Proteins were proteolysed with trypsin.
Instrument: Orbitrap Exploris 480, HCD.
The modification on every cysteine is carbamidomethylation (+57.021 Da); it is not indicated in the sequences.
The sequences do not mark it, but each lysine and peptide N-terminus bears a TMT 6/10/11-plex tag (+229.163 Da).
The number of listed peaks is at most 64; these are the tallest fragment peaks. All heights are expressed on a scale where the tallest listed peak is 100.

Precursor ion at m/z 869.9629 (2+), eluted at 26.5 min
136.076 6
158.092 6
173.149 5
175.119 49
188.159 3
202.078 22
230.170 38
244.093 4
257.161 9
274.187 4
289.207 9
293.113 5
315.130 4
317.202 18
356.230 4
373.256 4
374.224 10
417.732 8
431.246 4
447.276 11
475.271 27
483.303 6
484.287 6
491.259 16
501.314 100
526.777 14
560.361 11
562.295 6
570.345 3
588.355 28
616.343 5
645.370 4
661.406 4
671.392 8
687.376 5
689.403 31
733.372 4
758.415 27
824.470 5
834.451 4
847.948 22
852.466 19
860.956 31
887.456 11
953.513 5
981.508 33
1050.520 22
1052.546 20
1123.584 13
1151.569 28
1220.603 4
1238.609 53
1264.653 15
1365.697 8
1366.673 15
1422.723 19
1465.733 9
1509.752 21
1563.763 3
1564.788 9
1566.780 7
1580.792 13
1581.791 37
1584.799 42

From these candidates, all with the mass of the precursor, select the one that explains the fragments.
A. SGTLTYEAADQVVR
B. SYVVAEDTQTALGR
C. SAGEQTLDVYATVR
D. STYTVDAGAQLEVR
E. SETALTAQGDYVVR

Answer: A
Match counts for b and y ions: 25 for A, 5 for B, 6 for C, 6 for D and 8 for E.

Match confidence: very high, 99%
Fragment annotation: 136.076 [Y immonium], 158.092 [y1-NH3], 175.119 [y1], 230.170 [intact tag], 244.093 [internal DQ], 257.161 [y2-NH3], 274.187 [y2], 289.207 [a1], 293.113 [internal YE], 315.130 [internal ADQ], 317.202 [b1], 356.230 [y3-NH3], 373.256 [y3], 374.224 [b2], 447.276 [a3], 475.271 [b3], 483.303 [y4-H2O], 484.287 [y4-NH3], 501.314 [y4], 560.361 [a4], 570.345 [b4-H2O], 588.355 [b4], 616.343 [y5], 661.406 [a5], 671.392 [b5-H2O], 687.376 [y6], 689.403 [b5], 758.415 [y7], 824.470 [a6], 834.451 [b6-H2O], 852.466 [b6], 860.956 [precursor-H2O++], 887.456 [y8], 953.513 [a7], 981.508 [b7], 1050.520 [y9], 1052.546 [b8], 1123.584 [b9], 1151.569 [y10], 1220.603 [b10-H2O], 1238.609 [b10], 1264.653 [y11], 1365.697 [y12], 1366.673 [b11], 1422.723 [y13], 1465.733 [b12]